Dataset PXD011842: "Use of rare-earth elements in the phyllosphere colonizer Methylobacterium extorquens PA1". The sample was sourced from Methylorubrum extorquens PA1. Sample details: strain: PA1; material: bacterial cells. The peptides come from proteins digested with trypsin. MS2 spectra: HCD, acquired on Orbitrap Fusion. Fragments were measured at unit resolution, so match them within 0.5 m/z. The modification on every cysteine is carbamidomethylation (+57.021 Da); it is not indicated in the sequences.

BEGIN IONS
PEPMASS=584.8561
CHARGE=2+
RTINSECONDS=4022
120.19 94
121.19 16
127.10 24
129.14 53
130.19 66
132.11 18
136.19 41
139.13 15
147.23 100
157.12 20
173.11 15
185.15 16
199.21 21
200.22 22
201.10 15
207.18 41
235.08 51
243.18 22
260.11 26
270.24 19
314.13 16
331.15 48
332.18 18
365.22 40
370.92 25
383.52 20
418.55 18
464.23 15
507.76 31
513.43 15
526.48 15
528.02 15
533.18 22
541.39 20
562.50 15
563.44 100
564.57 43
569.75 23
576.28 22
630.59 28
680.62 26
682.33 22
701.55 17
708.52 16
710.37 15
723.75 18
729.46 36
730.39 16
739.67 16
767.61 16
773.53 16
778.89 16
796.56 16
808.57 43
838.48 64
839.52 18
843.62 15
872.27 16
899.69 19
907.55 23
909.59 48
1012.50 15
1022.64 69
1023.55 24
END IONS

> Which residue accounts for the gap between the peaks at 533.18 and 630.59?
Delta = 97.41; match: proline (P) (residue mass 97.05).

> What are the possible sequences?
(+43.01)-LIIRPSDALK, 0.85

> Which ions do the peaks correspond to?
{"y1": 147.23, "b9": 1022.64, "b7": 838.48, "a1": 129.14, "b8": 909.59, "y3": 331.15, "b3-H2O": 365.22, "y6": 630.59, "y2": 260.11, "b9 isotope": 1023.55, "y5": 533.18, "y2-NH3": 243.18, "b3": 383.52, "b1": 157.12, "y8": 899.69, "b2": 270.24, "b7 isotope": 839.52, "y9": 1012.50}

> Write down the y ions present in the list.
y1, y2, y3, y5, y6, y8 and y9.

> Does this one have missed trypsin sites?
Missed cleavages: none.

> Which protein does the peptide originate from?
Glutamate synthase [NADPH] large chain (gltB, A0AAX3WCW4), residues 1371 to 1380 (other genes whose proteins hold it: 1).